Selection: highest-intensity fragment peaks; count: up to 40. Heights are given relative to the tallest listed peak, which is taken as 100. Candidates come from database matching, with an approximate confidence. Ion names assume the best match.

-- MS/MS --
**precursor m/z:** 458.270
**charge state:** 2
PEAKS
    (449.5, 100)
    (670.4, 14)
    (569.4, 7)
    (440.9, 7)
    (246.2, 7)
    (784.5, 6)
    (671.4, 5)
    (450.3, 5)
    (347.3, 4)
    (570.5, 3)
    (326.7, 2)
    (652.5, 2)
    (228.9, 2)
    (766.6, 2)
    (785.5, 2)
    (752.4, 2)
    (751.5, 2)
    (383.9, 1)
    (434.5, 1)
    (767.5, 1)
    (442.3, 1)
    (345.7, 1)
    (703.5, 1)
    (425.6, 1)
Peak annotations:
mz,ion
569.4,y5
670.4,y6 +T
784.5,y7 +N
347.3,b3 +MNT
326.7,y6-H2O 2+
766.6,y7-H2O
228.9,b2-NH3
449.5,prec-H2O 2+
570.5,y5 isotope
671.4,y6 isotope
785.5,y7 isotope
Plausible peptides:
1) MNTPILVK, probability 98%
Mods: none; Elemental formula: C41H74N10O11S; Share of listed intensity explained: 82%; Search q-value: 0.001; Order taken from the database: P4-K8

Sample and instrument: The study's record names Bathymodiolus thermophilus and Bathymodiolus azoricus. Sample conditions: material: gill tissue. The peptides result from digestion with trypsin. The fragment scans are low resolution (about ±0.5 m/z).